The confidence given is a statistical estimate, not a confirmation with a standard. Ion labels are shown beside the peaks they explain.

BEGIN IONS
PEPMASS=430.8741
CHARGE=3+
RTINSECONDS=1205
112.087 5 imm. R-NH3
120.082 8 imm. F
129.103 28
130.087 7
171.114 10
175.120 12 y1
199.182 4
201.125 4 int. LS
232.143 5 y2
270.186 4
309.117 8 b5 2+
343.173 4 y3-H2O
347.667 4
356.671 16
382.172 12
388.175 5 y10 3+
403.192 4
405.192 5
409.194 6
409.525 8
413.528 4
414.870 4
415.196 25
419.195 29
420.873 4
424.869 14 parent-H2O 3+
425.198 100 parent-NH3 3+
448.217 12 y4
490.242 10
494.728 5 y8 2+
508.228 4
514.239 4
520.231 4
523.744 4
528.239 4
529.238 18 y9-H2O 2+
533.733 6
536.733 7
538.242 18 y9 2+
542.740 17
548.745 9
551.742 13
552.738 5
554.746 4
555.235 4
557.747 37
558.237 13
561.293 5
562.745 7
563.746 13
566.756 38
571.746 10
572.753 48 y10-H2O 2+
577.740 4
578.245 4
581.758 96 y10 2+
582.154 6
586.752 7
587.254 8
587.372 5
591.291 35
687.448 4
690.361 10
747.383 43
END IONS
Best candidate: KSSFELLSEGR and a calcium ion in place of two protons (+37.947 Da), position not fixed by the fragments
Assignment confidence: 90%
Protein match: Electron transfer flavoprotein subunit alpha (DEACI_0460, A0A8S0WVS4)
Location: 18-28
Taxon: Acididesulfobacillus acetoxydans
Precursor neutral mass: 1289.600 Da

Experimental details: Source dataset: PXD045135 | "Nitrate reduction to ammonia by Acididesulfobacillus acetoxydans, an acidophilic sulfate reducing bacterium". The sample under study is from Acididesulfobacillus acetoxydans. Sample details: strain: DSM 29876; material: cells; medium: anoxic basal medium with glycerol and yeast extract; time: mid-exponential phase; treatment: sulfate as electron acceptor (20 mM sulfate). The proteins were cleaved with trypsin. Fragmentation was carried out by HCD, with Orbitrap Exploris 480 as the instrument.